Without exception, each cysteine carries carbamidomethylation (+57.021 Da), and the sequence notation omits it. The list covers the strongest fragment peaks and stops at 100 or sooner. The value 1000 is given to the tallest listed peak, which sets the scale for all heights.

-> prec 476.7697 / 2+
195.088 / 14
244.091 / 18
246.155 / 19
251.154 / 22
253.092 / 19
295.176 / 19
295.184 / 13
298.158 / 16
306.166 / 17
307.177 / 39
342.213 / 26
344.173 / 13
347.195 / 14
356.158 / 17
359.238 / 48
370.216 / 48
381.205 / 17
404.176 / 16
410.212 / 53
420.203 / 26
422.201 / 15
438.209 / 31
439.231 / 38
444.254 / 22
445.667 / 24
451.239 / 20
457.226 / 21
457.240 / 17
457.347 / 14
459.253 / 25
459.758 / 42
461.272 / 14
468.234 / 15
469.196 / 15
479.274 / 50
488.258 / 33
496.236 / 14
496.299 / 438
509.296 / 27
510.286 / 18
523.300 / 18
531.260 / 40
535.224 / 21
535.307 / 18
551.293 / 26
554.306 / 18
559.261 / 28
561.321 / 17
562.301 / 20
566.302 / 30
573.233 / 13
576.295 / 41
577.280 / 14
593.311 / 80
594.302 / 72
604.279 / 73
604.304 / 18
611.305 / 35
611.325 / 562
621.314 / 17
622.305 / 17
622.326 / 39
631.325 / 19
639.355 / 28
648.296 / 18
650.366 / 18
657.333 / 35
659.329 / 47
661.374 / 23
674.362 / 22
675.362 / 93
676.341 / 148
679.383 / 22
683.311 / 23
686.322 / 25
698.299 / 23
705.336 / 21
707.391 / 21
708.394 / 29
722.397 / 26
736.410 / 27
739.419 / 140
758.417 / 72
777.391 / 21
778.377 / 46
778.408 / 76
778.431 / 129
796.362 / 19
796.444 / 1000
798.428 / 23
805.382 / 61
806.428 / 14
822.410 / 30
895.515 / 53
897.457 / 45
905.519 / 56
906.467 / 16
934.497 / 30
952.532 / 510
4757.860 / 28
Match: GVGKDHLAR
Certainty: confident
Formula: C40H69N15O12; Mass error: -0.2 ppm; Intensity explained: 61%; Cleavages seen: 8 of 8; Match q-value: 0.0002; Residues whose order the peaks leave open: none
Matched peaks:
y2	246.155
DH internal	253.092
y5++	306.166
b4	342.213
y3	359.238
y6++	370.216
b8-NH3++	381.205
GKDH internal	438.209
b5-H2O	439.231
b5	457.240
y4-NH3	479.274
y4	496.299
a6	566.302
b6-H2O	576.295
b6-NH3	577.280
y5-H2O	593.311
b6	594.302
y5	611.325
b7	707.391
y6-NH3	722.397
y6	739.419
b8	778.431
y7	796.444
y8	895.515
precursor	952.532

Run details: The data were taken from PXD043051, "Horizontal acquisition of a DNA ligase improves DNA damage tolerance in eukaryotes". The biological source of the sample is Adineta vaga. The digest was prepared with trypsin. These spectra were measured on timsTOF Pro.